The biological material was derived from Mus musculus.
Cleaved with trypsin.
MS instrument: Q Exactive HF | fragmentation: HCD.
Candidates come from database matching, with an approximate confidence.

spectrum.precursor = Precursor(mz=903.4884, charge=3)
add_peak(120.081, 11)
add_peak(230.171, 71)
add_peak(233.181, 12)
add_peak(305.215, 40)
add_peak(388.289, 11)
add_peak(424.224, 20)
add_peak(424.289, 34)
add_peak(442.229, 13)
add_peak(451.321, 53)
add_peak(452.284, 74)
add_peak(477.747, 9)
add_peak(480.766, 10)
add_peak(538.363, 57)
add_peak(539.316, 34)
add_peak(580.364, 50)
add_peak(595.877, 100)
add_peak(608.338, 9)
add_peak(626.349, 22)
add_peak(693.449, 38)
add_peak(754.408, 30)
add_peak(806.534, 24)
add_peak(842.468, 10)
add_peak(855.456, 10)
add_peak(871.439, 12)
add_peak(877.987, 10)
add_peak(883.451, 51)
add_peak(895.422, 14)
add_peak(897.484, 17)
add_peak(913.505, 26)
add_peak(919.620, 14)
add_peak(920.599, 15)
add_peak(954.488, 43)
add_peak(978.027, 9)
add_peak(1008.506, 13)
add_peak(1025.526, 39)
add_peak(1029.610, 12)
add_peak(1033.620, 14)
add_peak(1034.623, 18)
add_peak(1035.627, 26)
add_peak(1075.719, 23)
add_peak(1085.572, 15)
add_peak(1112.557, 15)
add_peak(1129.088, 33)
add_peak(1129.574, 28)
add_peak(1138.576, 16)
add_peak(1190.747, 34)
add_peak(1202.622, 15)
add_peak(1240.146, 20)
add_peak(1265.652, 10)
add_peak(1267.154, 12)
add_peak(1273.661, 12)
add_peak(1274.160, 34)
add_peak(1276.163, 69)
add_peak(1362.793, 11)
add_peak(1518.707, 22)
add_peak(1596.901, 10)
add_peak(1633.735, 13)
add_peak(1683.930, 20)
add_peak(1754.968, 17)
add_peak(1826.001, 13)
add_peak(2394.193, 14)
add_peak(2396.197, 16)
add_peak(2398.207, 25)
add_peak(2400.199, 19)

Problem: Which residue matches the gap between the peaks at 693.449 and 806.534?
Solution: Here the gap is 113.085, a match for leucine or isoleucine (L/I) with its residue mass of 113.084.

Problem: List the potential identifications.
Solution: (+304.21)-FSSQEAASSFGDDRLLIEK(+304.21), 99%

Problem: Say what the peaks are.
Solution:
* 451.321 = y1
* 580.364 = y2
* 693.449 = y3
* 806.534 = y4
* 919.620 = y5
* 1075.719 = y6
* 538.363 = y6++
* 1190.747 = y7
* 595.877 = y7++
* 1362.793 = y9
* 1596.901 = y11
* 1683.930 = y12
* 842.468 = y12++
* 1754.968 = y13
* 877.987 = y13++
* 1826.001 = y14
* 913.505 = y14++
* 978.027 = y15++
* 1085.572 = y17++
* 1129.088 = y18++
* 452.284 = b1
* 539.316 = b2
* 626.349 = b3
* 754.408 = b4
* 883.451 = b5
* 954.488 = b6
* 1025.526 = b7
* 1112.557 = b8
* 1518.707 = b12
* 1633.735 = b13
* 895.422 = b14++
* 1008.506 = b16++
* 1129.574 = b18++
* 608.338 = b3-H2O
* 424.289 = a1
* 855.456 = a5
* 897.484 = parent-H2O+++
* 120.081 = immonium F
* 305.215 = tag ion